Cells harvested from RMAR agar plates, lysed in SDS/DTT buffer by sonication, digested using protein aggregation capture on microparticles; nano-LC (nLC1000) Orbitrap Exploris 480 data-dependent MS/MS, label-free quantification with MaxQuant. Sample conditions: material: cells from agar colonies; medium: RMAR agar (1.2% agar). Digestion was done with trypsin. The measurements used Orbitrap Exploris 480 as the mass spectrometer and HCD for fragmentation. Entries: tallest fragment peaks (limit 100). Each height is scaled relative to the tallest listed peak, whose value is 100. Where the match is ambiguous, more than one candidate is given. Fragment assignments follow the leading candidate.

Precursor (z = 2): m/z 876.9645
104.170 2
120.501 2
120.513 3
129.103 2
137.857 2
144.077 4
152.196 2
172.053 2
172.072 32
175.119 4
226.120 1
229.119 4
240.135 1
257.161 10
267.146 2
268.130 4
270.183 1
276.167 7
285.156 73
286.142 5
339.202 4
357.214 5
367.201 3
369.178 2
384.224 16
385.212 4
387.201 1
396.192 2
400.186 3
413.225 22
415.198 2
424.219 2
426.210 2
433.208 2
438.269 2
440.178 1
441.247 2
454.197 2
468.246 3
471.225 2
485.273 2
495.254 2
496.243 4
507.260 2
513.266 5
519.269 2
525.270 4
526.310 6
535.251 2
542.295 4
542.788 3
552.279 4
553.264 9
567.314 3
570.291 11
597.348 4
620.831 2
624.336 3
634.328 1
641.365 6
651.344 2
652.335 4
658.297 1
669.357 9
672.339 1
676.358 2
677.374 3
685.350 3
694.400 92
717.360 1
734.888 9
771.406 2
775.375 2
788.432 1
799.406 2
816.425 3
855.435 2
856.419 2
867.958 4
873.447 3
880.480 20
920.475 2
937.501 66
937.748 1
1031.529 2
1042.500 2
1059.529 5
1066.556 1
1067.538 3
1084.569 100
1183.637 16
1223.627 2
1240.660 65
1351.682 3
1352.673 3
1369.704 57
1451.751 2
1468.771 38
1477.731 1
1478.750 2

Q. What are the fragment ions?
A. 144.077: a2; 172.072: b2; 175.119: y1; 229.119: internal-VE; 257.161: a3; 267.146: b3-H2O; 268.130: b3-NH3; 270.183: internal-GIV; 276.167: y2; 285.156: b3; 286.142: internal-VEG; 367.201: b4-NH3; 384.224: b4; 385.212: internal-VEGV; 413.225: y3; 433.208: internal-EGVF; 485.273: a5; 495.254: b5-H2O; 496.243: b5-NH3; 513.266: b5; 526.310: y4; 542.295: a6; 542.788: y9^2; 552.279: b6-H2O; 553.264: b6-NH3; 570.291: b6; 597.348: y5; 620.831: y11^2; 641.365: a7; 651.344: b7-H2O; 652.335: b7-NH3; 669.357: b7; 677.374: y6-NH3; 685.350: y12^2; 694.400: y6; 734.888: y13^2; 788.432: a8; 799.406: b8-NH3; 816.425: b8; 855.435: b9-H2O; 856.419: b9-NH3; 867.958: parent-H2O^2; 873.447: b9; 880.480: y7; 920.475: y8-NH3; 937.501: y8; 1031.529: a10; 1042.500: b10-NH3; 1059.529: b10; 1066.556: y9-H2O; 1067.538: y9-NH3; 1084.569: y9; 1183.637: y10; 1223.627: y11-NH3; 1240.660: y11; 1351.682: y12-H2O; 1352.673: y12-NH3; 1369.704: y12; 1451.751: y13-NH3; 1468.771: y13

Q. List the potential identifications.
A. NGIVEGVFGWPAIHTR, very strong

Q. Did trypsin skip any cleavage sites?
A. No.

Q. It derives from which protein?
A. Cellulase (Celly_0304, F0RHN0, Cellulophaga lytica), residues 112 to 127.